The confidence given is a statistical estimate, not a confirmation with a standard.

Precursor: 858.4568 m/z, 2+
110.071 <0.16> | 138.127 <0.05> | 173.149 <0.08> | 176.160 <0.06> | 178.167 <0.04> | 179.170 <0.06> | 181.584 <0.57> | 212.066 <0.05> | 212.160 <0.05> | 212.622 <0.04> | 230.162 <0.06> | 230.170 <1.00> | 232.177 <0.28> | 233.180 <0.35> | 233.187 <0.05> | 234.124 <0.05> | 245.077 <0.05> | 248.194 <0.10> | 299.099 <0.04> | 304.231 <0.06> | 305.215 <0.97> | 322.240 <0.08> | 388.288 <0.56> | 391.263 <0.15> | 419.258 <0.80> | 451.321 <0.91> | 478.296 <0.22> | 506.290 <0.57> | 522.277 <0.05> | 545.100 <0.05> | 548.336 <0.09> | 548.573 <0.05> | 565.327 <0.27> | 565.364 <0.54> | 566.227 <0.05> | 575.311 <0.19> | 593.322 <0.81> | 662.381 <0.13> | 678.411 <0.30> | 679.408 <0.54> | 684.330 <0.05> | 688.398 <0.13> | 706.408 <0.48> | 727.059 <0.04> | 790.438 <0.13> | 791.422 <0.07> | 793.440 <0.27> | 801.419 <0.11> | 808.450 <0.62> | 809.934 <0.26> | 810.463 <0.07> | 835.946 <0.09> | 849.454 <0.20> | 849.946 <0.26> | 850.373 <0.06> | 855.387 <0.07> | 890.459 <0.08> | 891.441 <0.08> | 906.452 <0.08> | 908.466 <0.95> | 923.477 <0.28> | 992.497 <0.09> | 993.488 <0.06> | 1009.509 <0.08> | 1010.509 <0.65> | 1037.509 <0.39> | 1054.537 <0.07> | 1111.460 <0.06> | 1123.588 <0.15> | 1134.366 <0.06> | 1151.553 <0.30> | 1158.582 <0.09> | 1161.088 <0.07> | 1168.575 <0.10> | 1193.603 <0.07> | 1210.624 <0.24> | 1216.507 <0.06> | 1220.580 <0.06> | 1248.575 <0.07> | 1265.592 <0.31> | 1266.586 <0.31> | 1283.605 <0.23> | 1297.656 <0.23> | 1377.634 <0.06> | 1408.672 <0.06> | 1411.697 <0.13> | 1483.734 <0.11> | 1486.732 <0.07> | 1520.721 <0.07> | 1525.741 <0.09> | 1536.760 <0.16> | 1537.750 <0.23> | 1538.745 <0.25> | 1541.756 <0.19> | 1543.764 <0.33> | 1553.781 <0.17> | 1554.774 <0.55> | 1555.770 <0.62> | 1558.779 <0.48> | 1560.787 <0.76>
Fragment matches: 451.321 y1 | 565.364 y2 | 679.408 y3 | 808.450 y4 | 923.477 y5 | 1010.509 y6 | 1123.588 y7 | 1210.624 y8 | 1297.656 y9 | 419.258 b1 | 506.290 b2 | 593.322 b3 | 706.408 b4 | 793.440 b5 | 908.466 b6 | 1037.509 b7 | 1151.553 b8 | 1265.592 b9 | 548.336 y2-NH3 | 662.381 y3-NH3 | 790.438 y4-H2O | 791.422 y4-NH3 | 906.452 y5-NH3 | 992.497 y6-H2O | 993.488 y6-NH3 | 1193.603 y8-NH3 | 575.311 b3-H2O | 688.398 b4-H2O | 890.459 b6-H2O | 891.441 b6-NH3 | 1248.575 b9-NH3 | 391.263 a1 | 478.296 a2 | 565.327 a3 | 678.411 a4 | 1009.509 a7 | 849.454 p-H2O^2 | 849.946 p-NH3^2 | 245.077 int DE | 305.215 intact tag | 1266.586 b9 13C
Rank 1: (tmtpro)-NSSLSDENNK(tmtpro)
How sure: 0.99
Modifications: a TMTpro tag on the N-terminus and a TMTpro tag on K10
Molecular formula: C58[13C]14H120N16[15N]4O27
Explained intensity: 57%
Bond coverage: 9 of 9
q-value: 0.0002
From protein: P-type sodium-transporting ATPase4 (ATP4, A0A143ZZK9)
Order taken from the database: none

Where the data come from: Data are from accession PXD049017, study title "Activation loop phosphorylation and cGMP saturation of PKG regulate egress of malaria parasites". Organism of origin: Plasmodium falciparum 3D7. Protease used: trypsin. The instrument was Orbitrap Eclipse, and the fragmentation method was HCD.